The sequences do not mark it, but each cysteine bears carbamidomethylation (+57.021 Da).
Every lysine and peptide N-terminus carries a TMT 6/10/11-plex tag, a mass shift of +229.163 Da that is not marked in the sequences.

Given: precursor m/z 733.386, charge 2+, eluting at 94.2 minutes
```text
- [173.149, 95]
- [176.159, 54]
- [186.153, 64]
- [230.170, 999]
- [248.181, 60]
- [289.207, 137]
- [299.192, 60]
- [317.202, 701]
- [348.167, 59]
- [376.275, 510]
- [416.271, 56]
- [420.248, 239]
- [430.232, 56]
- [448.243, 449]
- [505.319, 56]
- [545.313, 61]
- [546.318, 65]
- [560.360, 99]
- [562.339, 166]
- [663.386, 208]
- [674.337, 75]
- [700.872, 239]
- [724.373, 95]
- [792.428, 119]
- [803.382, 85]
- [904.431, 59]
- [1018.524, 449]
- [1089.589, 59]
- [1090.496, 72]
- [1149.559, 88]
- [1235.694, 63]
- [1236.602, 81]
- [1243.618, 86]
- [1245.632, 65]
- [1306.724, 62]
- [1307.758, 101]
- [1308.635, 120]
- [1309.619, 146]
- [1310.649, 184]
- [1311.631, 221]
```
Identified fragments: 376.275 (y1), 505.319 (y2), 562.339 (y3), 663.386 (y4), 792.428 (y5), 1018.524 (y7), 1149.559 (y8), 317.202 (b1), 448.243 (b2), 674.337 (b4), 803.382 (b5), 904.431 (b6), 1090.496 (b8), 545.313 (y3-NH3), 430.232 (b2-H2O), 289.207 (a1), 420.248 (a2), 724.373 (prec-H2O²⁺), 230.170 (intact tag)
Top hit: SMPEQ(+0.98)TGEK
Reliability: firm, 99%
Elemental formula: C56[13C]8H106N12[15N]2O22S; Theoretical neutral mass: 1464.7536 Da; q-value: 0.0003; Organism: Homo sapiens; Measured neutral mass: 1464.757 Da

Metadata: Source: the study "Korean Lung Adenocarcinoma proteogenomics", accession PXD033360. Species sampled: Homo sapiens. Experimental condition: material: lung tissue; clinical group: never-smoker lung adenocarcinoma without EGFR or ALK alteration; extract: tryptic peptides, high-pH reversed-phase fraction, global proteome; fraction: 10. Peptides were generated by digestion with trypsin. The fragmentation method was HCD, and the measurements were made on Q Exactive.